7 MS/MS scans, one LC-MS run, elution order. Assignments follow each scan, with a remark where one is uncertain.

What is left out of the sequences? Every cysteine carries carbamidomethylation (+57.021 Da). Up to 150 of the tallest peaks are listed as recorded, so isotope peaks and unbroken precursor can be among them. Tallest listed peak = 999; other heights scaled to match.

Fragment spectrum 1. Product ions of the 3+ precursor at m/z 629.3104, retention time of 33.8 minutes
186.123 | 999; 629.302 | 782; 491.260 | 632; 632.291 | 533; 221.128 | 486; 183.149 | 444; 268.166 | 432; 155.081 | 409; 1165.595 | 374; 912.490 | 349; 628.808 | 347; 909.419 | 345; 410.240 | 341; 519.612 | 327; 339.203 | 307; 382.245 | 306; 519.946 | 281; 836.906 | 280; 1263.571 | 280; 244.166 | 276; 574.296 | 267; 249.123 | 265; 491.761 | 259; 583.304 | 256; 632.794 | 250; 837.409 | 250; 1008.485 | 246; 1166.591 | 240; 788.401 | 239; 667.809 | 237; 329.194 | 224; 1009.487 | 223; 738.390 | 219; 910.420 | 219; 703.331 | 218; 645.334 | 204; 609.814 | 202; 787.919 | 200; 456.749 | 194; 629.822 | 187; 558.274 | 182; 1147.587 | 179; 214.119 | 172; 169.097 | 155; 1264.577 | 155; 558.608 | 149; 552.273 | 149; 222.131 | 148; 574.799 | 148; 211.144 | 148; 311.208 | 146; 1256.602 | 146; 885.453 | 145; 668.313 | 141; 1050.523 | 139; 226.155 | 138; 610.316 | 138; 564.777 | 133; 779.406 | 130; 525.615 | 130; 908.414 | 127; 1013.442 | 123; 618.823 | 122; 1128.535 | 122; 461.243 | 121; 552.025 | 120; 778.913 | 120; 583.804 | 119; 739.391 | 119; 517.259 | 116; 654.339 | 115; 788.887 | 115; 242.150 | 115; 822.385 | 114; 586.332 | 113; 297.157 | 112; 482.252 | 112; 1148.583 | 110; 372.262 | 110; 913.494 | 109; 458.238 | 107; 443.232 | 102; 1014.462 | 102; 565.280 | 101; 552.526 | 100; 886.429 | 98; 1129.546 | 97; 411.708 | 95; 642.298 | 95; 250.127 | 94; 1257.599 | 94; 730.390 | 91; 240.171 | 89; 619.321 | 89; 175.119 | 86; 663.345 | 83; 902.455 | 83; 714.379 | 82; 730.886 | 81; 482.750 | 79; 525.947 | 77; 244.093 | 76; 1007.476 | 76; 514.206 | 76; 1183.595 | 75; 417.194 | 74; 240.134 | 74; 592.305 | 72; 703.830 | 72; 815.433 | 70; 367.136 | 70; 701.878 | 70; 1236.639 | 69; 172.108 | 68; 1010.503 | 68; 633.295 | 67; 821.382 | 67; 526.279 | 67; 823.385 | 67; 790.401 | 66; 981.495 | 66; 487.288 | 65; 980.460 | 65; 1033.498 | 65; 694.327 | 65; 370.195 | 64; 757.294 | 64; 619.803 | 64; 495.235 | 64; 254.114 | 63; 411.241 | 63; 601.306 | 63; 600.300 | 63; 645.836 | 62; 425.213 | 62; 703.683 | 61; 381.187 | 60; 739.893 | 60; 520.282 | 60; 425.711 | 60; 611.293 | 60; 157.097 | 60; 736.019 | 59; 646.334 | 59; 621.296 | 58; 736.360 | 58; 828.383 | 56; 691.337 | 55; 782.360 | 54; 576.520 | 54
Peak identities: y1 (175.119), y3 (329.194), y4 (458.238), y5 (586.332), y7 (815.433), y8 (912.490), y8++ (456.749), y11 (1263.571), y11++ (632.291), y12++ (667.809), y13++ (703.331), y16++ (836.906), y16+++ (558.274), b2 (214.119), y9-H3PO4++ (491.260), y11-H3PO4 (1165.595), y11-H3PO4++ (583.304), y12-H3PO4 (1236.639), y12-H3PO4++ (618.823), y13-H3PO4++ (654.339), y13-H2O++ (694.327), y16-H3PO4++ (787.919), a2 (186.123), int(AAP) (240.134), int(GLA) (242.150), int(PGL) (268.166), int(PGLA) (339.203), int(PGLAA) (410.240), int(PGLAA) M+1 (411.241), y9-H3PO4++ M+1 (491.761), y16+++ M+1 (558.608), y11-H3PO4++ M+1 (583.804), y12-H3PO4++ M+1 (619.321), y11++ M+1 (632.794), y11++ M+2 (633.295), y12++ M+1 (668.313), y13++ M+1 (703.830), y16++ M+1 (837.409), y8 M+1 (913.494), y11-H3PO4 M+1 (1166.591), y11 M+1 (1264.577)
Match: NVPGLAAPSS(ph)PTQKEGPR 0.98
Modified residues: phosphorylation on S10; Elemental formula: C77H129N24O29P; Matched intensity: 39%; Species: Mus musculus

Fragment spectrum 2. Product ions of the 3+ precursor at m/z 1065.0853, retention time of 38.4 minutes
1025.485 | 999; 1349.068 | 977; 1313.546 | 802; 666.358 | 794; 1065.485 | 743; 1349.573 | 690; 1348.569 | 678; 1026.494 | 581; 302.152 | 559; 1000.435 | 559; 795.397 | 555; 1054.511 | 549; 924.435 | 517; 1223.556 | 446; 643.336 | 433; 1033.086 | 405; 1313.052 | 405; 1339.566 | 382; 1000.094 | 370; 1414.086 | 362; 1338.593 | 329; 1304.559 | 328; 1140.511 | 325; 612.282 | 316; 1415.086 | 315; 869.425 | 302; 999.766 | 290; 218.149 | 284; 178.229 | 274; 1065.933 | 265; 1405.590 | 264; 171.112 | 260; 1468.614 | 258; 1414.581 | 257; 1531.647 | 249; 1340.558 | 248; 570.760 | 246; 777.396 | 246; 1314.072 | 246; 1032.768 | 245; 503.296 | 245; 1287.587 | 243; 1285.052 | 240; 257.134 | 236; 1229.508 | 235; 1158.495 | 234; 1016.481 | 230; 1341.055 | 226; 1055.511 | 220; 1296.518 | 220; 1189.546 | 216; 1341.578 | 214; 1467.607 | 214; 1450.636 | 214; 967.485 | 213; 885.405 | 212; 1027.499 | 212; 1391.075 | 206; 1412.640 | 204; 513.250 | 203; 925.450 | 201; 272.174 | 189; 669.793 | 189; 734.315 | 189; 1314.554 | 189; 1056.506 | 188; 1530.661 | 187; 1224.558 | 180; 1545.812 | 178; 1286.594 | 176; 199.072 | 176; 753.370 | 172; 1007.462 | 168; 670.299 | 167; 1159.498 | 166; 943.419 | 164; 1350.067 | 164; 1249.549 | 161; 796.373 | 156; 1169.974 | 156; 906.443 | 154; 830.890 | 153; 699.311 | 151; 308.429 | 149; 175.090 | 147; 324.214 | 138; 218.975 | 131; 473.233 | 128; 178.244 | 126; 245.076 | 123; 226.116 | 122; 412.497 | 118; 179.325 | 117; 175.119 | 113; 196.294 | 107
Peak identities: y2 (218.149), y4 (503.296), y5 (666.358), y6 (795.397), y7 (924.435), y8 (1025.485), y8++ (513.250), y9 (1140.511), y9++ (570.760), b2 (171.112), b3 (302.152), b7 (643.336), b9 (869.425), b11 (1054.511), y6-H2O (777.396), y7-H2O (906.443), y8-H2O (1007.462), y10-H3PO4 (1223.556), y10-H3PO4++ (612.282), y11-H3PO4 (1338.593), y11-H3PO4++ (669.793), y12-H3PO4 (1467.607), y12-H3PO4++ (734.315), b13-H3PO4 (1286.594), b15-H3PO4 (1530.661), int(ED) (245.076), y11-H3PO4++ M+1 (670.299), y8 M+1 (1026.494), y8 M+2 (1027.499), b11 M+1 (1055.511), b11 M+2 (1056.506), y10-H3PO4 M+1 (1224.558), b13-H3PO4 M+1 (1287.587), y12-H3PO4 M+1 (1468.614)
Match: GLMAGGRPEGQYS(ph)EDEDT(ph)DTEEYREAK 0.98
Modified residues: phosphorylation on S13 and phosphorylation on T18; Elemental formula: C124H191N35O58P2S; Matched intensity: 41%; Species: Mus musculus

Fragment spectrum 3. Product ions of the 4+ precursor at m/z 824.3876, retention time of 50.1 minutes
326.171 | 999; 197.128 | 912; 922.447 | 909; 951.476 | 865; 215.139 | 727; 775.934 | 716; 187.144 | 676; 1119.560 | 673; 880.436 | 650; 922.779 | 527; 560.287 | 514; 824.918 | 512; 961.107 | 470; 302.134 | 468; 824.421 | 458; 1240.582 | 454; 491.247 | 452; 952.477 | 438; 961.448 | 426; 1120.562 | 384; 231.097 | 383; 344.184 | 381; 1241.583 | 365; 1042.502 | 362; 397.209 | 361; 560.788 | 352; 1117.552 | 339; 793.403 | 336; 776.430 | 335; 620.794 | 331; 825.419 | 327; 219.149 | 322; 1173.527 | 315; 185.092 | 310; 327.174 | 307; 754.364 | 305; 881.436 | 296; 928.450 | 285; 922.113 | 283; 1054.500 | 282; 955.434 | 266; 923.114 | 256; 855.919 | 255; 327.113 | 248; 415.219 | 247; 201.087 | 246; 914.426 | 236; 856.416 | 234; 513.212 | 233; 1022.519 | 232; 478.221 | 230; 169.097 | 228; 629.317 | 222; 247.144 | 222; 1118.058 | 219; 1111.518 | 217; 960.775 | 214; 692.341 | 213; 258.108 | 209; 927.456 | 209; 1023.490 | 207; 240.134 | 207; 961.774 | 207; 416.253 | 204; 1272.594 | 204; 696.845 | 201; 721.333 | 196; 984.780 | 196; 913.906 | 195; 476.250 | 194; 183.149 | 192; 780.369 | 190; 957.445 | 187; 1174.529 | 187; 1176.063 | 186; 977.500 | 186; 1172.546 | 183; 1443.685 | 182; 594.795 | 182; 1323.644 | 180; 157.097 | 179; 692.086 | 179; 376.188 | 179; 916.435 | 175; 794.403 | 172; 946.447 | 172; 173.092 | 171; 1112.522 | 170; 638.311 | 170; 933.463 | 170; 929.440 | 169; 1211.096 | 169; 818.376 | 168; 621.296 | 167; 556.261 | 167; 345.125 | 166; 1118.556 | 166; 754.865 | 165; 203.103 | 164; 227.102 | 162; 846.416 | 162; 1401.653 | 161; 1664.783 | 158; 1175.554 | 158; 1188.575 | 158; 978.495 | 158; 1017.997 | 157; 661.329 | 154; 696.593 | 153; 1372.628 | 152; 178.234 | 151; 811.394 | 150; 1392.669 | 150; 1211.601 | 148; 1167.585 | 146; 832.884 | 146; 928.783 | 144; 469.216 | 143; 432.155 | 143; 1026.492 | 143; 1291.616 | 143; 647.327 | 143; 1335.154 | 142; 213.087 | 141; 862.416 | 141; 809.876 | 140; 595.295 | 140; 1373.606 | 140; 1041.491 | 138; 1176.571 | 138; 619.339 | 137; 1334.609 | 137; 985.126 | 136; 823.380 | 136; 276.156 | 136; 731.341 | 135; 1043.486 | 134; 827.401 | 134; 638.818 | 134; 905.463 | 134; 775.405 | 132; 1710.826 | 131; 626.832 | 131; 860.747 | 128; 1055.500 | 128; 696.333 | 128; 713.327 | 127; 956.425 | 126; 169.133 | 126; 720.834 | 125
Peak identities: y2 (276.156), y4 (491.247), y5 (619.339), y7 (793.403), y7++ (397.209), y8 (880.436), y9 (951.476), y9++ (476.250), y10 (1022.519), y11 (1119.560), y11++ (560.287), y13 (1373.606), y18++ (913.906), y23++ (1175.554), y28+++ (960.775), b2 (215.139), b3 (344.184), b4 (415.219), b23++ (1172.546), y7-H2O (775.405), y8-H2O (862.416), y9-H2O (933.463), y12-H3PO4 (1188.575), y12-H3PO4++ (594.795), y13-H3PO4++ (638.311), y15-H3PO4++ (731.341), y21-H3PO4++ (1026.492), b2-H2O (197.128), b3-H2O (326.171), b15-H2O++ (754.364), a2 (187.144), int(PAA) (240.134), int(TEA) (302.134), int(PSC-H2O) (327.113), int(PSC) (345.125), int(PSCS) (432.155), b3-H2O M+1 (327.174), y11++ M+1 (560.788), y12-H3PO4++ M+1 (595.295), y13-H3PO4++ M+1 (638.818), b15-H2O++ M+1 (754.865), y7 M+1 (794.403), y8 M+1 (881.436), y9 M+1 (952.477), y28+++ M+1 (961.107), y28+++ M+2 (961.448), y28+++ M+3 (961.774), y11 M+1 (1120.562), y23++ M+1 (1176.063), y23++ M+2 (1176.571)
Match: LTEAPSCSVSISHVGPIADSS(ph)PAASSSKSQEK 0.85
Modified residues: phosphorylation on S21; Elemental formula: C133H221N38O55PS; Matched intensity: 42%; Species: Mus musculus

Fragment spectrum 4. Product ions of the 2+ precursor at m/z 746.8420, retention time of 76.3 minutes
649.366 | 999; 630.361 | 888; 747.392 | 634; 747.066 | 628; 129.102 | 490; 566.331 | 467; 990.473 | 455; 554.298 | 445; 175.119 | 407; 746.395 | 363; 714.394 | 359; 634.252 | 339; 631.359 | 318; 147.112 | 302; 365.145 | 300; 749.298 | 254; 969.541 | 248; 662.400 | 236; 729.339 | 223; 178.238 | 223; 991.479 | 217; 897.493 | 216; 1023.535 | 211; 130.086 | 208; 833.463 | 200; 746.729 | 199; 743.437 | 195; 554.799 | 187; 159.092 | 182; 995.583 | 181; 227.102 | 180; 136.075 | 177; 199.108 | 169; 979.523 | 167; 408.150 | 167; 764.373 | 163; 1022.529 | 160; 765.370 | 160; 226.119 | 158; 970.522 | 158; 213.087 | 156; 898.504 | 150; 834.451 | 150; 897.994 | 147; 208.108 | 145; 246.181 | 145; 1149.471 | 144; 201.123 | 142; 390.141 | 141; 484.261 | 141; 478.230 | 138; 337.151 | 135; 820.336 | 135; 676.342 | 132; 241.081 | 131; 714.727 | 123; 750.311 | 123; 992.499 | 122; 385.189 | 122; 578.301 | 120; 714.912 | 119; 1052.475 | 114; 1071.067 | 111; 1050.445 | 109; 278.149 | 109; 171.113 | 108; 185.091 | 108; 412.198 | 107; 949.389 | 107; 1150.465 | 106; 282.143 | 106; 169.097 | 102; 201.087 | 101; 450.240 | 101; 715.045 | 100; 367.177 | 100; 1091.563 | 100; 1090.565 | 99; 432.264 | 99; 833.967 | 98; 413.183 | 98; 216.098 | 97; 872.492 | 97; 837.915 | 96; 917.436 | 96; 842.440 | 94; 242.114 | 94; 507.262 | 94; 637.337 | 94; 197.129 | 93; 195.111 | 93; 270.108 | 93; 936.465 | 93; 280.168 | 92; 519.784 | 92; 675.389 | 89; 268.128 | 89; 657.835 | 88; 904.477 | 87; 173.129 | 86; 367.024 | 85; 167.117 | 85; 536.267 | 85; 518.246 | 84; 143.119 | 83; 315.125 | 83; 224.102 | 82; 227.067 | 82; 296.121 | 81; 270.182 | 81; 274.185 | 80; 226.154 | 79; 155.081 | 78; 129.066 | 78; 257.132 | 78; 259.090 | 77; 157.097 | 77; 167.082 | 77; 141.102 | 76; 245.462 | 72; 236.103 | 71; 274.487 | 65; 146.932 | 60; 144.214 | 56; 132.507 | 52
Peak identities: y1 (147.112), y2 (246.181), y3 (432.264), y5 (630.361), y6 (743.437), y7 (872.492), y8 (969.541), b3 (270.108), y1-H2O (129.102), y1-NH3 (130.086), y9-H3PO4++ (519.784), a3 (242.114), immonium W (159.092), y5 M+1 (631.359)
Match: (pyro)-QGTSS(ph)PELPTWVK 0.95
Modified residues: cyclisation to pyroglutamate on the N-terminus and phosphorylation on S5; Elemental formula: C64H98N15O24P; Matched intensity: 17%; Species: Mus musculus

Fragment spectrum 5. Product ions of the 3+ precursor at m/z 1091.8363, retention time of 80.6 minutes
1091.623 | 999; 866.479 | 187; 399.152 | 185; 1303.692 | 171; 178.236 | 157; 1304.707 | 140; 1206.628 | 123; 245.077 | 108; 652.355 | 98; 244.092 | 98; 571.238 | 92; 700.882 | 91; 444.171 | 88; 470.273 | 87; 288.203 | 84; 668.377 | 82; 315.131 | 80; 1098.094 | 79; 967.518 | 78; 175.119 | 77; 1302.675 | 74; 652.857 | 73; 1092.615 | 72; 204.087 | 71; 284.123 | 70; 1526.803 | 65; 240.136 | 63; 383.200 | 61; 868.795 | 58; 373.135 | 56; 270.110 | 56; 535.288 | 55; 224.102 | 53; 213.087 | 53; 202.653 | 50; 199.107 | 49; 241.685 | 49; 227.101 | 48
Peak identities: y1 (175.119), y4 (470.273), y6 (668.377), y8 (866.479), y9 (967.518), y12 (1206.628), y13 (1303.692), y13++ (652.355), y14++ (700.882), y16-H2O (1526.803), b3-H3PO4 (224.102), int(PAA) (240.136), int(PPPAAT) (535.288), y13++ M+1 (652.857), y13 M+1 (1304.707)
Match: S(ph)PGAFDMSGVGGSLAESVGSPPPAATPTPTPPTR 0.35; SPGAFDMSGVGGSLAESVGS(ph)PPPAATPTPTPPTR 0.30; SPGAFDMS(ph)GVGGSLAESVGSPPPAATPTPTPPTR 0.10; SPGAFDMSGVGGSLAES(ph)VGSPPPAATPTPTPPTR 0.05
The peaks do not settle the modification site.
Species: Mus musculus

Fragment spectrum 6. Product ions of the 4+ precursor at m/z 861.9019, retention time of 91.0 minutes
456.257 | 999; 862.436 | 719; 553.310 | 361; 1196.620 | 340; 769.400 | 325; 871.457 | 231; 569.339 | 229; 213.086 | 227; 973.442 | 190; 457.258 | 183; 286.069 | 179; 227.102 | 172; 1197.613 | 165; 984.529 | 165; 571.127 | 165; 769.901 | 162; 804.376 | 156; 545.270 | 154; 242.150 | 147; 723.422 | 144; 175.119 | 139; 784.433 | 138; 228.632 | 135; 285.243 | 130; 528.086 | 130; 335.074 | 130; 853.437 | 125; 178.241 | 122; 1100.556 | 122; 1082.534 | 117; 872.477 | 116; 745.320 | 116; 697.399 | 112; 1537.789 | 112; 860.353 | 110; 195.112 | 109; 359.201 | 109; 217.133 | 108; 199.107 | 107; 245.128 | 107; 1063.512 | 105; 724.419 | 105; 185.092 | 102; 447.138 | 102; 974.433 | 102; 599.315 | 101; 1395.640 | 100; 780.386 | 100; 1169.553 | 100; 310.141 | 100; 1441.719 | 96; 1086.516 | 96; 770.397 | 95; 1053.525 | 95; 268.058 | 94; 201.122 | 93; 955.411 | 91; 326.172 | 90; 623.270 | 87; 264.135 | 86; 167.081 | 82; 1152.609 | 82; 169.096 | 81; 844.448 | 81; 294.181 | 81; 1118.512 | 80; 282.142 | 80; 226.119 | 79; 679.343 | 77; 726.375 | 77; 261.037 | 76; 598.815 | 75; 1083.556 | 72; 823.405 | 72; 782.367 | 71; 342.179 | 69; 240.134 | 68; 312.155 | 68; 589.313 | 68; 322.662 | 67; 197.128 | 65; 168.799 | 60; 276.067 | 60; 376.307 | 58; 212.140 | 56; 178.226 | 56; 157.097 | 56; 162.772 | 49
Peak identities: y1 (175.119), y3 (359.201), y4 (456.257), y4++ (228.632), y5 (569.339), y6 (697.399), y7 (784.433), y8 (871.457), y9 (984.529), y11 (1196.620), y11++ (598.815), y14 (1537.789), y14++ (769.400), b2 (242.150), b6 (745.320), b8 (973.442), b9 (1086.516), y2-NH3 (245.128), y3-NH3 (342.179), y8-H2O (853.437), y10-NH3 (1082.534), b8-H2O (955.411), b10-H2O (1169.553), b12-H2O (1395.640), int(PS-CO) (157.097), int(PS-H2O) (167.081), int(PS) (185.092), int(PP) (195.112), int(TP) (199.107), int(LS) (201.122), int(PD) (213.086), int(PE) (227.102), int(PPS-H2O) (264.135), int(PPS) (282.142), int(PDL) (326.172), y4 M+1 (457.258), y11++ M+1 (599.315), y14++ M+1 (769.901), y14++ M+2 (770.397), y11 M+1 (1197.613)
Match: LQCDVEDIITPEPETS(ph)PPFPDLSSQLPPSR 0.45; LQCDVEDIIT(ph)PEPETSPPFPDLSSQLPPSR 0.40; LQCDVEDIITPEPET(ph)SPPFPDLSSQLPPSR 0.05
The peaks do not settle the modification site.
Species: Mus musculus

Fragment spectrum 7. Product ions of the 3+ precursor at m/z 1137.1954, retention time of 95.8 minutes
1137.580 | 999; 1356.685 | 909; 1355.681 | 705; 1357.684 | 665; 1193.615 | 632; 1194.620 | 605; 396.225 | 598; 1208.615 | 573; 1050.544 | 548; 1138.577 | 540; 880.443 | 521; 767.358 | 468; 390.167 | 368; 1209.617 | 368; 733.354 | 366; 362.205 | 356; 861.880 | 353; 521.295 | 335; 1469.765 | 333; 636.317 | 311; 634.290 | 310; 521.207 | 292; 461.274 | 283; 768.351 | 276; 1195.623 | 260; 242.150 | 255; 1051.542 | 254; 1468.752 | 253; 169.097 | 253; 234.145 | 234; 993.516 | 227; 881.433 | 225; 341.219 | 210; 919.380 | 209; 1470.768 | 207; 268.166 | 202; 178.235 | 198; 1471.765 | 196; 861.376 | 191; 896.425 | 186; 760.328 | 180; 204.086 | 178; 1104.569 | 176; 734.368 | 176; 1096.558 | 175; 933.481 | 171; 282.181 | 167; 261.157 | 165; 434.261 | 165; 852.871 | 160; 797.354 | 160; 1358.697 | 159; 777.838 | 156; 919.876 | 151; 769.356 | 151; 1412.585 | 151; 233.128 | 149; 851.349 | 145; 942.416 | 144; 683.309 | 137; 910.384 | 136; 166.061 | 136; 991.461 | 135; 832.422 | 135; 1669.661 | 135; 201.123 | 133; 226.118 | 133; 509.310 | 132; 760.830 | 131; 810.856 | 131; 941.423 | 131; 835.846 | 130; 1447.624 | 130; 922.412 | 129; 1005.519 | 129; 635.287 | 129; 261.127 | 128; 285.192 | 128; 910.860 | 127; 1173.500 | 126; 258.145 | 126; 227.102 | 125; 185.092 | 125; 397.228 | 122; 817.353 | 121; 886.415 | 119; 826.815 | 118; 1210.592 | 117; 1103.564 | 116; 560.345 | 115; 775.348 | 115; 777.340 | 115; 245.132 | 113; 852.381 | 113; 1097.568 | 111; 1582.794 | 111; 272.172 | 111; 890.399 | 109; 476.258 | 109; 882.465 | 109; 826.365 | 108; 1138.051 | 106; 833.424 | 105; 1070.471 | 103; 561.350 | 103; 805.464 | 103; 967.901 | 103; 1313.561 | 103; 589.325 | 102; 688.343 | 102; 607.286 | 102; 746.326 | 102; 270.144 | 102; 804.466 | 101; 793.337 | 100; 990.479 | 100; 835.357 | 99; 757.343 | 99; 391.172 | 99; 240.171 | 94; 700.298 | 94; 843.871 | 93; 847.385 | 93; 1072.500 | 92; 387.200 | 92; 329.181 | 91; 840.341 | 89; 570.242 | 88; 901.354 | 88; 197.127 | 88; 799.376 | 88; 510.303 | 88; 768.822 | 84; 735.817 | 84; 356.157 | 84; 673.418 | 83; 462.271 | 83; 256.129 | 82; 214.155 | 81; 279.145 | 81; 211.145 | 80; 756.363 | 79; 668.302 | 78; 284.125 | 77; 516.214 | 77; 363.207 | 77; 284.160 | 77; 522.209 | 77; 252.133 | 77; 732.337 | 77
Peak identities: y2 (261.157), y3 (362.205), y4 (461.274), y5 (560.345), y6 (673.418), y7 (804.466), y9 (1096.558), y10 (1193.615), y11 (1356.685), y12 (1469.765), b2 (242.150), b3 (329.181), b6-H2O (688.343), b7-H3PO4 (775.348), b15-H3PO4 (1447.624), a2 (214.155), y3 M+1 (363.207), y7 M+1 (805.464), y9 M+1 (1097.568), y10 M+1 (1194.620), y10 M+2 (1195.623), y11 M+1 (1357.684), y11 M+2 (1358.697), y12 M+1 (1470.768), y12 M+2 (1471.765)
Match: LQSTEFS(ph)PSGSEAGSPGLQIYPYEMLVVTNK 0.45; LQS(ph)TEFSPSGSEAGSPGLQIYPYEMLVVTNK 0.15; LQST(ph)EFSPSGSEAGSPGLQIYPYEMLVVTNK 0.15; LQSTEFSPSGSEAGS(ph)PGLQIYPYEMLVVTNK 0.10
The peaks do not settle the modification site.

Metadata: The sample was taken from Mus musculus. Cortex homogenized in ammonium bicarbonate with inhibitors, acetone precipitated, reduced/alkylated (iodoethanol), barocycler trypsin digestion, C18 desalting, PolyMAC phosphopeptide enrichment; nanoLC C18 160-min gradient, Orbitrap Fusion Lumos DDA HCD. Sample conditions: strain: C57; material: sensorimotor cortex homogenate; treatment: alpha-synuclein preformed fibrils; time: 3 months post-injection; extract: phosphopeptide enrichment (PolyMAC). Peptides were generated by digestion with trypsin. The spectra come from Orbitrap Fusion Lumos, and fragmentation was by HCD.